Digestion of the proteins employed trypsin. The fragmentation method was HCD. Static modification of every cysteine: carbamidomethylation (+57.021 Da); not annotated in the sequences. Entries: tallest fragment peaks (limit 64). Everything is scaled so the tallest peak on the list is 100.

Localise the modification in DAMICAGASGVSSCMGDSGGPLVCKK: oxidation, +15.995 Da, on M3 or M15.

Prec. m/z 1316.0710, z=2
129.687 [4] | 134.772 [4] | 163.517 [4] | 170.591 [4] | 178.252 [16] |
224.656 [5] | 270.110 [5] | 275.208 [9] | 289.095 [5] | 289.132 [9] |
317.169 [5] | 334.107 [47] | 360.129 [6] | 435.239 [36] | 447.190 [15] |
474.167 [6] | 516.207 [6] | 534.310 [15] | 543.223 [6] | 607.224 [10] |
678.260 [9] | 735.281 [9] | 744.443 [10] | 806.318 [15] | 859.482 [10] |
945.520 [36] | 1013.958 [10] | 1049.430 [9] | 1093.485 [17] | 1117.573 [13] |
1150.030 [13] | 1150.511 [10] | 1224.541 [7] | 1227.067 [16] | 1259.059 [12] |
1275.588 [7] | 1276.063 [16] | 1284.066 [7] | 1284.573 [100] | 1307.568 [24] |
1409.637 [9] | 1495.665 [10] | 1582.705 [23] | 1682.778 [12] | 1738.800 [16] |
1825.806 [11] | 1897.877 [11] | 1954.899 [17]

Modification at M3 explains b(3)+ at 334.107, y(15)+ at 1582.705 and y(17)+ at 1738.800; modification at M15 does not. With the modification at M3, the peptide reads DAM(ox)ICAGASGVSSCMGDSGGPLVCKK.

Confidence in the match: high
Peak identities: 270.110 is b(3)-CH4SO+, 275.208 is y(2)+, 289.095 is internal CAG, 289.132 is internal CK, 334.107 is b(3)+, 435.239 is y(3)+, 447.190 is b(4)+, 534.310 is y(4)+, 543.223 is b(5)-CH4SO+, 607.224 is b(5)+, 678.260 is b(6)+, 735.281 is b(7)+, 744.443 is y(6)+, 806.318 is b(8)+, 945.520 is y(9)+, 1049.430 is b(11)+, 1117.573 is y(11)+, 1284.066 is prec-CH4SO++, 1307.568 is prec-NH3++, 1495.665 is y(14)+, 1582.705 is y(15)+, 1738.800 is y(17)+, 1825.806 is y(18)+